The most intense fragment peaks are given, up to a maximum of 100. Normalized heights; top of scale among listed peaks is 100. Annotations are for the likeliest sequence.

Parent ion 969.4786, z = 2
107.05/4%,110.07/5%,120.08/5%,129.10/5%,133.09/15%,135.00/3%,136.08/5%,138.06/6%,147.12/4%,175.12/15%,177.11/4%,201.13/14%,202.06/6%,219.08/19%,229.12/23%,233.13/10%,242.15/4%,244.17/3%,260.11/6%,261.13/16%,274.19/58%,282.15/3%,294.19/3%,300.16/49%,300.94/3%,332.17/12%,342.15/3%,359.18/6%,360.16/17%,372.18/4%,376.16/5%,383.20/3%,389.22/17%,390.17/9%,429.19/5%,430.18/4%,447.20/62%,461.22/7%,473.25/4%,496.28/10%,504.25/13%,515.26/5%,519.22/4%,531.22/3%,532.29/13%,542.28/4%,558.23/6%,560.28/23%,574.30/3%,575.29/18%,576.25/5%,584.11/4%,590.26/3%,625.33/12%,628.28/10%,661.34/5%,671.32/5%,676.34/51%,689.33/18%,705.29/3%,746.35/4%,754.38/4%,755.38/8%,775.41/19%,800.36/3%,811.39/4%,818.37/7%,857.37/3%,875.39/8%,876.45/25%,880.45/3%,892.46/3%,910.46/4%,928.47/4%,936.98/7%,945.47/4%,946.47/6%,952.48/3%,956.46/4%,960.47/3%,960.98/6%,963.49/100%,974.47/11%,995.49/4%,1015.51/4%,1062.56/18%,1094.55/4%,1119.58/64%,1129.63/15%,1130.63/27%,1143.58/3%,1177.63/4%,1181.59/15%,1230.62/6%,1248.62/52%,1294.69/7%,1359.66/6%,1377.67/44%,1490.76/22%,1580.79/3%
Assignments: 175.12 [y1], 274.19 [y2], 389.22 [y3], 504.25 [y4], 575.29 [y5], 676.34 [y6], 775.41 [y7], 876.45 [y8], 963.49 [y9], 1062.56 [y10], 1119.58 [y11], 1248.62 [y12], 1377.67 [y13], 1490.76 [y14], 229.12 [b2], 300.16 [b3], 447.20 [b4], 560.28 [b5], 689.33 [b6], 818.37 [b7], 875.39 [b8], 974.47 [b9], 945.47 [y9-H2O], 1230.62 [y12-H2O], 1359.66 [y13-H2O], 282.15 [b3-H2O], 383.20 [b4-CH4SO], 429.19 [b4-H2O], 496.28 [b5-CH4SO], 625.33 [b6-CH4SO], 754.38 [b7-CH4SO], 800.36 [b7-H2O], 811.39 [b8-CH4SO], 956.46 [b9-H2O], 201.13 [a2], 532.29 [a5], 946.47 [a9], 936.98 [prec-CH4SO++], 219.08 [int. AM(ox)], 233.13 [int. M(ox)L-CO], 261.13 [int. M(ox)L], 332.17 [int. LAM(ox)], 372.18 [int. LEE], 390.17 [int. M(ox)LE], 461.22 [int. AM(ox)LE], 519.22 [int. M(ox)LEE], 755.38 [b7-CH4SO iso1]
Proposed peptides:
- DLAM(ox)LEEGVSTVTADDVR as its M+1 isotope: 0.90
Mods: oxidation on M4
Formula: C79H133N21O33S
Theoretical neutral mass: 1935.9095 Da
Neutral mass: 1936.943 Da (M+1 peak)
Stretches of unproven order: D1-L2

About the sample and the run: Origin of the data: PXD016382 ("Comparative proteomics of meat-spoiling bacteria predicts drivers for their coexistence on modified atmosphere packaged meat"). Sample details: material: bacterial cells; medium: meat simulation medium; time: exponential growth phase. Proteolytic enzyme: trypsin. The measurements used Q Exactive HF-X as the mass spectrometer and HCD for fragmentation.